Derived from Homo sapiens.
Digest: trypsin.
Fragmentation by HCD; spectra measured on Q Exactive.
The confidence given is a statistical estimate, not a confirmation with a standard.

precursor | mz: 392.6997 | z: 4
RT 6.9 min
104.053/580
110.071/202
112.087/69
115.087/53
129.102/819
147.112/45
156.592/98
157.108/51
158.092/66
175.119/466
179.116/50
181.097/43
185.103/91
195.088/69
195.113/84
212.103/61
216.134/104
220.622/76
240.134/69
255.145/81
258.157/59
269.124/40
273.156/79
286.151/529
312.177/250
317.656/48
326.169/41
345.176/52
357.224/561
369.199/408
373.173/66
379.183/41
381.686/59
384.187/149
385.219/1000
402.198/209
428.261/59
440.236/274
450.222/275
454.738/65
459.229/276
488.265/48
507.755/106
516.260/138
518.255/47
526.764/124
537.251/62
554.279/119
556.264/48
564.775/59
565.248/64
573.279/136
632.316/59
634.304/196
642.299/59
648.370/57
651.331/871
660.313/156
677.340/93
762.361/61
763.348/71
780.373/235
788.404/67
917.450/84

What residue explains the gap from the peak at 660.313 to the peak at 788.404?
Gap 128.091: lysine (K), residue mass 128.095.

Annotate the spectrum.
| m/z | ion |
|---|---|
| 175.12 | y1 |
| 312.18 | y2 |
| 156.59 | y2++ |
| 369.20 | y3 |
| 185.10 | y3++ |
| 440.24 | y4 |
| 220.62 | y4++ |
| 554.28 | y5 |
| 651.33 | y6 |
| 326.17 | y6++ |
| 780.37 | y7 |
| 454.74 | y8++ |
| 526.76 | y10++ |
| 286.15 | b2 |
| 385.22 | b3 |
| 516.26 | b4 |
| 573.28 | b5 |
| 660.31 | b6 |
| 788.40 | b7 |
| 917.45 | b8 |
| 459.23 | b8++ |
| 507.76 | b9++ |
| 564.78 | b10++ |
| 157.11 | y1-H2O |
| 158.09 | y1-NH3 |
| 537.25 | y5-NH3 |
| 634.30 | y6-NH3 |
| 317.66 | y6-NH3++ |
| 762.36 | y7-H2O |
| 763.35 | y7-NH3 |
| 381.69 | y7-H2O++ |
| 518.26 | y10-NH3++ |
| 269.12 | b2-NH3 |
| 642.30 | b6-H2O |
| 450.22 | b8-H2O++ |
| 258.16 | a2 |
| 357.22 | a3 |
| 488.27 | a4 |
| 632.32 | a6 |
| 195.09 | GH internal |
| 212.10 | PN internal |
| 216.13 | SK internal |
| 255.15 | GSK-H2O internal |
| 273.16 | GSK internal |
| 345.18 | SKE internal |
| 402.20 | GSKE internal |
| 104.05 | M immonium |
| 110.07 | H immonium |
| 112.09 | R-NH3 immonium |

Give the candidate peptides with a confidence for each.
1) REVMGSKEPNAGHR (very strong)

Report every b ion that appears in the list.
b2, b3, b4, b5, b6, b7, b8, b9 and b10.

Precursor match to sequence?
The calculated m/z equals 392.6994; accordingly, the error equals +0.8 ppm.

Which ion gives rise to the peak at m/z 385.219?
The signal at m/z 385.219 corresponds to b3, namely the first 3 residues (REV), charge 1+.

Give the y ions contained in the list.
y1, y2, y3, y4, y5, y6, y7, y8 and y10.